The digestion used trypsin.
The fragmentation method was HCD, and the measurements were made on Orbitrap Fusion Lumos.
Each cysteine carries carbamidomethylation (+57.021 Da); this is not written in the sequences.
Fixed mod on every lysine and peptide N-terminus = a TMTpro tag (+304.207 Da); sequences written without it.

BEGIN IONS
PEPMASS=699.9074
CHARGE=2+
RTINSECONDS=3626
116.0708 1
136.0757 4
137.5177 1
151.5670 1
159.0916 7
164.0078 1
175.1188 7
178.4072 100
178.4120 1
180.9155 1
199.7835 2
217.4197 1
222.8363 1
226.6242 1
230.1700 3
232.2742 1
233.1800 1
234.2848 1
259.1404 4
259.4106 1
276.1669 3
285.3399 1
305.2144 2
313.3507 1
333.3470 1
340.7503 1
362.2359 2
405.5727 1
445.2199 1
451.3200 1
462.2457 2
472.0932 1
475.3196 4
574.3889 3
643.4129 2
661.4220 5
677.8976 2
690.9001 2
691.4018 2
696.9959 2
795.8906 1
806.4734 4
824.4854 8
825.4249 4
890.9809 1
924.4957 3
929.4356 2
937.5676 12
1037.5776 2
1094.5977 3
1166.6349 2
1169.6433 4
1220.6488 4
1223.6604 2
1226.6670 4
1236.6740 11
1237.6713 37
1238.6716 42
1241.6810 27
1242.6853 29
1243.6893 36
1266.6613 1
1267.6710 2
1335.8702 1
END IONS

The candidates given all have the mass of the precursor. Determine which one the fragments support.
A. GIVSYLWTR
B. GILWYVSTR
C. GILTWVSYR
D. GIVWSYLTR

GIVSYLWTR (A).

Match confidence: 99%
Annotation: b(6) 937.57, b(5) 824.49, y(1) 175.12, W immonium 159.09, b(4) 661.42, y(2)-NH3 259.14, b(2) 475.32, b(5)-H2O 806.47, Y immonium 136.08, y(6) 825.42, y(2) 276.17, y(7) 924.50, b(3) 574.39, b(4)-H2O 643.41, intact tag 305.21, b(1) 362.24, precursor-H2O²⁺+i 691.40, y(8) 1037.58, precursor-H2O²⁺ 690.90, y(3) 462.25, y(3)-NH3 445.22